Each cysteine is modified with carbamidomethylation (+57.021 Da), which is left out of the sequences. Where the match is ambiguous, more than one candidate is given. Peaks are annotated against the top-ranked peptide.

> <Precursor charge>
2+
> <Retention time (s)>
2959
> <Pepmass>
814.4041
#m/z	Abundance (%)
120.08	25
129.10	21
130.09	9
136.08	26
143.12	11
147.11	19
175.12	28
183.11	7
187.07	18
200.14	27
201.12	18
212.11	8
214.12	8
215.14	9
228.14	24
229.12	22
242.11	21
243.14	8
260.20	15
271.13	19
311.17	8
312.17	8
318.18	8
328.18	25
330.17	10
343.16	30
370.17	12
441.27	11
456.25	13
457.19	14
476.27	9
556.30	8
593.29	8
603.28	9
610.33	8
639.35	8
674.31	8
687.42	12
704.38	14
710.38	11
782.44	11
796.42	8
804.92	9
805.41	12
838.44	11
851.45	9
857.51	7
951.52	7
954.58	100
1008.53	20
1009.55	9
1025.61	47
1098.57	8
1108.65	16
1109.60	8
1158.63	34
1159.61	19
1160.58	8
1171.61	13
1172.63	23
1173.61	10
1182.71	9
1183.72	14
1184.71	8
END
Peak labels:
y1 +K 147.11
y4 +TEV 476.27
y5 +Y 639.35
y6 +A 710.38
y7 +Q 838.44
y8 +L 951.52
y9 +G 1008.53
y10 +Y 1171.61
b2 +(+27.99)-EL 271.13
b4 +GE 457.19
y1-18 129.10
y1-17 130.09
a2 243.14
precursor-18^2 805.41
imm(Y) 136.08
Plausible peptides:
- (+27.99)-ELGEYGLQAYTEVK	strong, 85%
Modified residues: formylation on the N-terminus; Theoretical neutral mass: 1626.7777 Da; Error: +9.8 ppm; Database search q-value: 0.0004; Protein: Aldehyde dehydrogenase, mitochondrial (ALDH2, P05091); Position in protein: 493-506; Organism: Homo sapiens; Neutral mass: 1626.794 Da

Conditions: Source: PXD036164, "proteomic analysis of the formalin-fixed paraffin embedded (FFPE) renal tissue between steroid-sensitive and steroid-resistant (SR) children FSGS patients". The sample originates from Homo sapiens. Enzymatic digestion was performed using trypsin. Precursors were fragmented using HCD; instrument: Q Exactive HF.